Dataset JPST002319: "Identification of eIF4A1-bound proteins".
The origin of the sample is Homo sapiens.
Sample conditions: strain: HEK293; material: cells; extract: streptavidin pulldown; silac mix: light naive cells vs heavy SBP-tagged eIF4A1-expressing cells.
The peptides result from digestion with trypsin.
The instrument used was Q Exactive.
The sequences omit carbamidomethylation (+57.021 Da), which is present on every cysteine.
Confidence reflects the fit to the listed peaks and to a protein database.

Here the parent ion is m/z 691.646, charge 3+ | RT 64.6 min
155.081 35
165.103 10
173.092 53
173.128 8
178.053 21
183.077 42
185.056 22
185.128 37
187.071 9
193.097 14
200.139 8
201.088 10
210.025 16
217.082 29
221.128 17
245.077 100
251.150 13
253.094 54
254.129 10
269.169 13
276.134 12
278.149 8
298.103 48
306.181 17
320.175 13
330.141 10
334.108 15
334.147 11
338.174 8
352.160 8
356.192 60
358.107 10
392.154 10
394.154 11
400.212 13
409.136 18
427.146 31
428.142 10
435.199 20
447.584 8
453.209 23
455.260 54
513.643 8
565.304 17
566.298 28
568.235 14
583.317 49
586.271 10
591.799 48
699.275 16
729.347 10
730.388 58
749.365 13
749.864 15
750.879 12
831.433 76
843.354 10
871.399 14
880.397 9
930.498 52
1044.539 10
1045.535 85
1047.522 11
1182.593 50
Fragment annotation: 185.128 [y1], 356.192 [y3], 455.260 [y4], 583.317 [y5], 730.388 [y6], 831.433 [y7], 930.498 [y8], 1045.535 [y9], 1182.593 [y10], 591.799 [y10^2], 749.365 [y13^2], 201.088 [b2], 566.298 [y5-NH3], 183.077 [b2-H2O], 298.103 [b3-H2O], 427.146 [b4-H2O], 173.092 [a2], 187.071 [internal AD], 217.082 [internal DE-CO], 245.077 [internal DE], 251.150 [internal IH], 253.094 [internal HD], 276.134 [internal FQ], 334.108 [internal MDS], 352.160 [internal HDV], 453.209 [internal DSIH], 749.864 [y13^2 iso1]
Possible identities:
* EADEMDSIHDVTFQVGNR(+10) [near certain, 99%]
PTMs: a heavy SILAC label on R18
Calculated mass: 2071.9145 Da
Intensity explained: 69%
Bonds covered: 11 of 17
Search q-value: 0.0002
Protein: Inhibitor of Bruton tyrosine kinase (IBTK, Q9P2D0)